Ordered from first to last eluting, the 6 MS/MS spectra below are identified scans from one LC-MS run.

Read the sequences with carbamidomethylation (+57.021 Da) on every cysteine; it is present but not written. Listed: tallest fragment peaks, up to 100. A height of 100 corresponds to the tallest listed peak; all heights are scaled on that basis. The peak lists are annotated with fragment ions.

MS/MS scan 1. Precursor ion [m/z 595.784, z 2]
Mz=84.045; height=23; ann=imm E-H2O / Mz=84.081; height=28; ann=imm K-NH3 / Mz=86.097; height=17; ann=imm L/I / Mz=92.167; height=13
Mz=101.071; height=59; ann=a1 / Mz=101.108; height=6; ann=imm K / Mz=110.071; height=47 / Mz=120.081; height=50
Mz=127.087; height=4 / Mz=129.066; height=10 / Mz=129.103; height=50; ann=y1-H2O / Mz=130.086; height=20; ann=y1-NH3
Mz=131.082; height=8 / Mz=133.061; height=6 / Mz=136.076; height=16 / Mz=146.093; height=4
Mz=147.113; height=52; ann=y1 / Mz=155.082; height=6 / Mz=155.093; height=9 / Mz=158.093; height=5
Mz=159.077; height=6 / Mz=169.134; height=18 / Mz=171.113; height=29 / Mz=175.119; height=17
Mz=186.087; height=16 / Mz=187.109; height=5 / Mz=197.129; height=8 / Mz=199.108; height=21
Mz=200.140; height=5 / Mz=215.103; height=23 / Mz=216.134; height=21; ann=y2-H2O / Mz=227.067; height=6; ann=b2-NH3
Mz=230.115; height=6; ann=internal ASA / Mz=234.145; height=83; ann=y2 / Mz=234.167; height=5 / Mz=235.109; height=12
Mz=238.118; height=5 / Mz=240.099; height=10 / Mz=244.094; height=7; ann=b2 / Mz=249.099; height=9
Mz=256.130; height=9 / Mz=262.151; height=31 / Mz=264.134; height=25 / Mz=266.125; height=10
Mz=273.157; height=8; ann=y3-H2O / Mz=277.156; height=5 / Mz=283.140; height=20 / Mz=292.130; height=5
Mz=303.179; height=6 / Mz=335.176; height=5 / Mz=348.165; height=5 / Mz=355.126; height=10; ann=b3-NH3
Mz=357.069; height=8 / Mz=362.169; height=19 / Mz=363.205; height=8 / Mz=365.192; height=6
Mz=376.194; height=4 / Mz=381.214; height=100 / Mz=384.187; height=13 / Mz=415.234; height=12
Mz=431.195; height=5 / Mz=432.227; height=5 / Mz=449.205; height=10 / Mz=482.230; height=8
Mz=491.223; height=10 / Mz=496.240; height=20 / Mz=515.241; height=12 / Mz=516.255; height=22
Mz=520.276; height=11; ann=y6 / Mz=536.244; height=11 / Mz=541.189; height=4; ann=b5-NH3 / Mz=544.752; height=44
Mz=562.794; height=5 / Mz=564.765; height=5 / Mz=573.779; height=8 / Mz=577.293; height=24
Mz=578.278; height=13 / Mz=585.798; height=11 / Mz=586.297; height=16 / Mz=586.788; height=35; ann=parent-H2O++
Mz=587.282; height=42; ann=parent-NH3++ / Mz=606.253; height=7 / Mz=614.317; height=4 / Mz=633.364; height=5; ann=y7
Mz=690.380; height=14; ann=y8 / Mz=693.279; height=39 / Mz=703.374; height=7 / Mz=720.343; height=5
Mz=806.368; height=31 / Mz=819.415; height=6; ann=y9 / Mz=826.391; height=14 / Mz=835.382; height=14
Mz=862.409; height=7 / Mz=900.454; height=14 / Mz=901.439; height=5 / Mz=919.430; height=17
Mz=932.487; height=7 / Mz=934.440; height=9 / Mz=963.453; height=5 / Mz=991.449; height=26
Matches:
- QDQEGLASAGSK: confident
Theoretical neutral mass: 1189.5575 Da; Organism: Mus musculus; Order not fixed by the main ion series: Q1-D2, A7-G10

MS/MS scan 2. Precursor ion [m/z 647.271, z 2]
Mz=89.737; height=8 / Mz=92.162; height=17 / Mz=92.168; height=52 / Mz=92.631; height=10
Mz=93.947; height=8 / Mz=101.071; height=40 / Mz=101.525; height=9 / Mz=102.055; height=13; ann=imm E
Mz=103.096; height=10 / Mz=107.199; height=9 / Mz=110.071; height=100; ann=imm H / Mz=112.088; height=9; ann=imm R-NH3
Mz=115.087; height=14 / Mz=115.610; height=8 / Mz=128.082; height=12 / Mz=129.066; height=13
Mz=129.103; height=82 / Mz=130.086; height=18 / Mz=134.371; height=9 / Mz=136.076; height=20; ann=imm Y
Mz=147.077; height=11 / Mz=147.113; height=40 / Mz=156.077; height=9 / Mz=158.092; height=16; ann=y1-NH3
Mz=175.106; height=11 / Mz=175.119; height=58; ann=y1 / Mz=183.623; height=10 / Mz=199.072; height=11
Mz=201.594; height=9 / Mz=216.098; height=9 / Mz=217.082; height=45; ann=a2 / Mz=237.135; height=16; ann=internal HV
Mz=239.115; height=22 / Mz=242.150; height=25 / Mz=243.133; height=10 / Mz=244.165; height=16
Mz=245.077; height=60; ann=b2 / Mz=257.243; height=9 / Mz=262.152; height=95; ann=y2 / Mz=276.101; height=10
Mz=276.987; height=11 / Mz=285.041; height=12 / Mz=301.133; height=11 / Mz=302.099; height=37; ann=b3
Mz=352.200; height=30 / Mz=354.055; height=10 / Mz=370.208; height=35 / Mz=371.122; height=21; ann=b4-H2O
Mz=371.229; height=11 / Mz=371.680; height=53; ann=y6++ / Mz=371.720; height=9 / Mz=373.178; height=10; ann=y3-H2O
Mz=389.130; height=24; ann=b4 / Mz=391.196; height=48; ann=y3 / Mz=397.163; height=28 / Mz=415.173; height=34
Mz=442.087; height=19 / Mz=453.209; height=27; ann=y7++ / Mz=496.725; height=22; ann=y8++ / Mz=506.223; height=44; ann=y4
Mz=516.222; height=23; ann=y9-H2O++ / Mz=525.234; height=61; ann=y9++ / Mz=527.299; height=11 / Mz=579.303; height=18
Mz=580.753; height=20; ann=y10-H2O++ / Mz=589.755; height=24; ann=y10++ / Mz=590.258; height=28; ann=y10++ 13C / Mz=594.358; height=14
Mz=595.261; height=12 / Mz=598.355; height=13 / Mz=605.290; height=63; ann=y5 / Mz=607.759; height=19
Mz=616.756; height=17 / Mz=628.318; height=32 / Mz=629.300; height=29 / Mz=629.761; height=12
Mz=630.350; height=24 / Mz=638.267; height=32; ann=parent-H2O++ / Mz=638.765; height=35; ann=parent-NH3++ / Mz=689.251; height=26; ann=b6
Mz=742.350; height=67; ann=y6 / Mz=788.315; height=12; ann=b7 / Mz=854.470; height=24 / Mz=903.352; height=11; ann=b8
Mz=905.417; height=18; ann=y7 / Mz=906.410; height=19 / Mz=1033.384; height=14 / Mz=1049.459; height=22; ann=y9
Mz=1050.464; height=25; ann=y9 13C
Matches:
- DEGSYHVDESR: confident
Theoretical neutral mass: 1292.5269 Da; Organism: Mus musculus; Order not fixed by the main ion series: none

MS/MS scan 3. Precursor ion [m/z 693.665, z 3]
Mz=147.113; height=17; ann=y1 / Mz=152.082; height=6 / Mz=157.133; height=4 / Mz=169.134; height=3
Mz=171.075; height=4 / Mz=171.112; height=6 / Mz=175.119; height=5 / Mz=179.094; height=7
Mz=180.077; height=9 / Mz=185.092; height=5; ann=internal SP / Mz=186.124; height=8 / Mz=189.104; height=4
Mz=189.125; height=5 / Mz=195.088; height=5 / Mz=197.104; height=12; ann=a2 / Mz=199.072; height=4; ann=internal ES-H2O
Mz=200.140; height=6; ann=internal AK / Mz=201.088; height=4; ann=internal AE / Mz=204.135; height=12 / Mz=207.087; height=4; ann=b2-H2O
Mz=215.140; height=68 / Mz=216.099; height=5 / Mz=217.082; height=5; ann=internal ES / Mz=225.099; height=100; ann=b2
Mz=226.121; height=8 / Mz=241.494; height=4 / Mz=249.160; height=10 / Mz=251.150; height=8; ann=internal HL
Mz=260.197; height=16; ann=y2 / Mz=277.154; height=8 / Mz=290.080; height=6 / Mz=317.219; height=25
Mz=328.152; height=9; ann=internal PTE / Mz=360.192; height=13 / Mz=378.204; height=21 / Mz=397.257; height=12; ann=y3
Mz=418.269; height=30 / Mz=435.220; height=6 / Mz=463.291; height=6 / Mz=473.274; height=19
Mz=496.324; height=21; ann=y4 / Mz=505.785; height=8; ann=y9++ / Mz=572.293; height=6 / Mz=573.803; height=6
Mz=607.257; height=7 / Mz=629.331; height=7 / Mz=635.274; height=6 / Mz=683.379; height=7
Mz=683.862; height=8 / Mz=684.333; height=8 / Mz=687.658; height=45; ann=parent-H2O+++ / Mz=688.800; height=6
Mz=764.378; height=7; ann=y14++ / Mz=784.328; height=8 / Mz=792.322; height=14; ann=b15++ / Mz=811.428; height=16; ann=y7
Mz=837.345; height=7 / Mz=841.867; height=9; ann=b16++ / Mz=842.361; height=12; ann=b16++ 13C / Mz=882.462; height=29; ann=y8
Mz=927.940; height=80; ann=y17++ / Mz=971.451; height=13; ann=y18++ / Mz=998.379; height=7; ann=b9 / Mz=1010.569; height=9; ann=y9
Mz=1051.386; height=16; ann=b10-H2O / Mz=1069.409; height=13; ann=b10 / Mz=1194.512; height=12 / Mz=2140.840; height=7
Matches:
- HSPTEDDESAKAEADVHLK: confident
Theoretical neutral mass: 2077.9552 Da; Organism: Mus musculus; Order not fixed by the main ion series: P3-E5, D6-S9, E13-D15

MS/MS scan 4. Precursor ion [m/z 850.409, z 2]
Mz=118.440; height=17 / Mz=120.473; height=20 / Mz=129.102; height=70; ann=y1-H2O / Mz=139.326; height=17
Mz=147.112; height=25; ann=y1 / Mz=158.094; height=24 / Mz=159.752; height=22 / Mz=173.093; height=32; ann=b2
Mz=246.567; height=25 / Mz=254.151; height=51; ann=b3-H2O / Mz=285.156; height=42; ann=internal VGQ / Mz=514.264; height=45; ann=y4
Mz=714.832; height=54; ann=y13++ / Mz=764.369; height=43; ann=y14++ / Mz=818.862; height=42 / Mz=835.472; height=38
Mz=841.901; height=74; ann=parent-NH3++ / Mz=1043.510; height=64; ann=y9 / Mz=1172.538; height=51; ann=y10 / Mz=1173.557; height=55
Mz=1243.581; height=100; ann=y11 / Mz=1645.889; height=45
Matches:
- ATVGQAEEATIDHTEK: fairly confident
Theoretical neutral mass: 1698.8061 Da; Organism: Mus musculus; Order not fixed by the main ion series: A1-T2, G4-Q5, E8-D12, H13-E15

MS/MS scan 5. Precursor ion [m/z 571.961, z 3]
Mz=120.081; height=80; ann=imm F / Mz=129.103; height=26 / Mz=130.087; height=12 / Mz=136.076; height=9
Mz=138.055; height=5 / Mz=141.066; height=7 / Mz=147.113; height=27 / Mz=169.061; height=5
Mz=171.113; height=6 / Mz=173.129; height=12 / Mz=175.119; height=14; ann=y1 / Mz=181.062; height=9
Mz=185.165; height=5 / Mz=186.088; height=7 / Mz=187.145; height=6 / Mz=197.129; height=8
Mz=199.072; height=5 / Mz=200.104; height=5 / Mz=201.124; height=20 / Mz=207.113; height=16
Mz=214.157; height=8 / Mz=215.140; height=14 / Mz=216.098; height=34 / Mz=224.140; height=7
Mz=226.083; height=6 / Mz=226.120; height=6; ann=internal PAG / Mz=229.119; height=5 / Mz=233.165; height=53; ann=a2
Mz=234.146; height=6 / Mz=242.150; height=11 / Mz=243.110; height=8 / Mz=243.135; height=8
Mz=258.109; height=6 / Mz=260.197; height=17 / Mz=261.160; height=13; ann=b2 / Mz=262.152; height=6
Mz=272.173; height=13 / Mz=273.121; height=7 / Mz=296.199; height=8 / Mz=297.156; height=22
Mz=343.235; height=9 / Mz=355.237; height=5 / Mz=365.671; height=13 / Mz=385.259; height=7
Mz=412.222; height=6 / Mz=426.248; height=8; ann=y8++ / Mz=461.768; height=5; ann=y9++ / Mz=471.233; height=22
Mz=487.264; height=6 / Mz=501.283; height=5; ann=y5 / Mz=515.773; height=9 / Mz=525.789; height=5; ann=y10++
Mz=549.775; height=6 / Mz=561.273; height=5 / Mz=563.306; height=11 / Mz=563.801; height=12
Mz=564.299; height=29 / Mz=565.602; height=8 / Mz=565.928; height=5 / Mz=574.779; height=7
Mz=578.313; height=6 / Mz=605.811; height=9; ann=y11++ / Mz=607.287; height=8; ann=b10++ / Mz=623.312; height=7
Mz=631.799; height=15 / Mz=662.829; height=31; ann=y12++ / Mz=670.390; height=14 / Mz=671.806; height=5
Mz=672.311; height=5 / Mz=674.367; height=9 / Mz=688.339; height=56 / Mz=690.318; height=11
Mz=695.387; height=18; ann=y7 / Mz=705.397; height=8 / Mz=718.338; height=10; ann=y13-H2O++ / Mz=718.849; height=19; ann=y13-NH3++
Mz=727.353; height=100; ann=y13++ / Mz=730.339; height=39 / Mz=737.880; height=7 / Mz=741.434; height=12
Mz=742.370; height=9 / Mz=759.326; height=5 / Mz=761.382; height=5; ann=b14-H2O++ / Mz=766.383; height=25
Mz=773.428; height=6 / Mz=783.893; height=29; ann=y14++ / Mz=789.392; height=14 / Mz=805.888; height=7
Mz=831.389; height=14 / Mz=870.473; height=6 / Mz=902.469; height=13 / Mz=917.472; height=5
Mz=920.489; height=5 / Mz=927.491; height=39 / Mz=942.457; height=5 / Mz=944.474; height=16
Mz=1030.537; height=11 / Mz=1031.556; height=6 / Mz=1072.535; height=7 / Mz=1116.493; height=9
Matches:
- FLENCQARPPPAGTR: confident
Theoretical neutral mass: 1712.8417 Da; Organism: Mus musculus; Order not fixed by the main ion series: P11-T14
Further peaks fit a co-eluting peptide: IGAEVYHNLK/2 at m/z 572.31, with y1 147.113, b2 171.113, b3 242.150, y2 260.197, y5 674.367, y6 773.428, y7 902.469, y9 1030.537

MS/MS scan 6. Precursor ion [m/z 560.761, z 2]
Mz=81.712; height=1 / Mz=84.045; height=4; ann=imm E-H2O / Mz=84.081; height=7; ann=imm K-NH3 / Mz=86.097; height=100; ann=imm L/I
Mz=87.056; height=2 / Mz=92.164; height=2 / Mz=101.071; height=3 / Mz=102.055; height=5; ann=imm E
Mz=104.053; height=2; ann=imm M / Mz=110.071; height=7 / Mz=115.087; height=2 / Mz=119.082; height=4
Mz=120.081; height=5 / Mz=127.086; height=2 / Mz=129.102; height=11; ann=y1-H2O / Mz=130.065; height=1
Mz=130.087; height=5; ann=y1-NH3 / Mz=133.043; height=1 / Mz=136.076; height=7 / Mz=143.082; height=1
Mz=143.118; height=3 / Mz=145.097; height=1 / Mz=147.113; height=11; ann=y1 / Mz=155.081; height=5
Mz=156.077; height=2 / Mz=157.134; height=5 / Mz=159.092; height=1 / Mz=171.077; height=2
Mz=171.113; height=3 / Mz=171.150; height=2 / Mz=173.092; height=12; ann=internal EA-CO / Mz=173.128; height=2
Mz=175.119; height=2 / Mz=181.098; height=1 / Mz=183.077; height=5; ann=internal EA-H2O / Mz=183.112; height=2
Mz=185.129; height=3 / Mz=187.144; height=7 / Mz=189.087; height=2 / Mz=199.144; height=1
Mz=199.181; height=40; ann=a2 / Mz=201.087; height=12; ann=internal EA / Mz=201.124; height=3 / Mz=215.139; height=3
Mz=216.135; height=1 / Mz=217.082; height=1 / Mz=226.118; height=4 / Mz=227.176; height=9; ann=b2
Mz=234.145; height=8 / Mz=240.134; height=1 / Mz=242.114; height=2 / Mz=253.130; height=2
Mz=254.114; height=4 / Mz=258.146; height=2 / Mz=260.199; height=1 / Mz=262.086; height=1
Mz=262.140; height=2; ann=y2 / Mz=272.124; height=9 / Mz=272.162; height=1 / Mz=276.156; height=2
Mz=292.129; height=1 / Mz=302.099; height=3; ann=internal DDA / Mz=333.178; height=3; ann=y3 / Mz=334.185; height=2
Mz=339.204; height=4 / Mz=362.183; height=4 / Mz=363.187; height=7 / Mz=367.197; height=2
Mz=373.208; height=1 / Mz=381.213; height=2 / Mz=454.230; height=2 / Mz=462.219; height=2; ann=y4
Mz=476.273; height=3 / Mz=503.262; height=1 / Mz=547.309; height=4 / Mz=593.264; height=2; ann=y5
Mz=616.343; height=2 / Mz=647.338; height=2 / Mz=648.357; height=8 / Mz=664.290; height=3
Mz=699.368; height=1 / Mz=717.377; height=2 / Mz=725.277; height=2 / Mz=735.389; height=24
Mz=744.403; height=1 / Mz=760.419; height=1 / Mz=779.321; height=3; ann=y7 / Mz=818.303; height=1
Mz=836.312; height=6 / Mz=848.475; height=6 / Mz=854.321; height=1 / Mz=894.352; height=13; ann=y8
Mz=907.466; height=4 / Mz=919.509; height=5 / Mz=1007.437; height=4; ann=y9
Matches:
- LLDDAMEADK: confident
Theoretical neutral mass: 1119.5118 Da; Organism: Mus musculus; Order not fixed by the main ion series: D4-A5

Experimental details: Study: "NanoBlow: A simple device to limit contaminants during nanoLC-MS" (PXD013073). Organism of origin: Mus musculus. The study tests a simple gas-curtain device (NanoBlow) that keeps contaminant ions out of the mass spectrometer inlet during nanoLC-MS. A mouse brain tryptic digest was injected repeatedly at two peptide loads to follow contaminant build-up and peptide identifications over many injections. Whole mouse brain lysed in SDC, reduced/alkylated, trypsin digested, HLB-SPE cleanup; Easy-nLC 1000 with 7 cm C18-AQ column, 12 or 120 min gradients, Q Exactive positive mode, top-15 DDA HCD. Sample details: material: brain tryptic digest; dose: 100 ng peptide injected. The enzyme used for digestion was trypsin. Which instrument and fragmentation? Q Exactive and HCD.